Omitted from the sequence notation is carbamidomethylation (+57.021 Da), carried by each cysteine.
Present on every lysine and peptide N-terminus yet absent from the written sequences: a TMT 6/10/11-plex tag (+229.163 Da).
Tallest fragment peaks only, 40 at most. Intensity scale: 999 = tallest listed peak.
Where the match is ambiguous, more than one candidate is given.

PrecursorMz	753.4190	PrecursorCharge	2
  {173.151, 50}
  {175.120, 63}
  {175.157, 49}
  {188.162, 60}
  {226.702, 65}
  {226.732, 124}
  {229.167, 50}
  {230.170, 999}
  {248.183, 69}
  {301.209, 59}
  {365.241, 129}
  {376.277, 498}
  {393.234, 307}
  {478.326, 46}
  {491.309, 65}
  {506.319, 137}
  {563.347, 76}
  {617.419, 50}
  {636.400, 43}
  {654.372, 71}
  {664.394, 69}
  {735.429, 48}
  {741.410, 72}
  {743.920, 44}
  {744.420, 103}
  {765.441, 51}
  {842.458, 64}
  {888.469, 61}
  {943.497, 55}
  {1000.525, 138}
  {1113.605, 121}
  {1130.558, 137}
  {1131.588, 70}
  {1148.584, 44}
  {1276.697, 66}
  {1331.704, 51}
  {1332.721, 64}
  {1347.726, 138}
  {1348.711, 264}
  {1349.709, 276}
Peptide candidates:
#1 YLGTTSYDK, 90%
Chemical formula: C63[13C]8H110N12[15N]2O21; Monoisotopic mass: 1504.8179 Da; Error: +3.7 ppm; Explained intensity: 64%; Bonds covered: 8 of 8; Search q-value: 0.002; Precursor neutral mass: 1504.823 Da
Fragment annotation: y1 at 376.277; y2 at 491.309; y3 at 654.372; y4 at 741.410; y5 at 842.458; y6 at 943.497; y7 at 1000.525; y8 at 1113.605; b1 at 393.234; b2 at 506.319; b3 at 563.347; b4 at 664.394; b5 at 765.441; b8 at 1130.558; a1 at 365.241; a2 at 478.326; a4 at 636.400; precursor-H2O^2+ at 744.420; intact tag at 230.170

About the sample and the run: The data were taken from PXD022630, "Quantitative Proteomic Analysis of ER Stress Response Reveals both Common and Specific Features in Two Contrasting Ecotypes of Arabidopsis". Sample organism: Arabidopsis thaliana. Sample conditions: material: whole seedlings. Protease for the digest: trypsin. The spectra come from Q Exactive, and fragmentation was by HCD.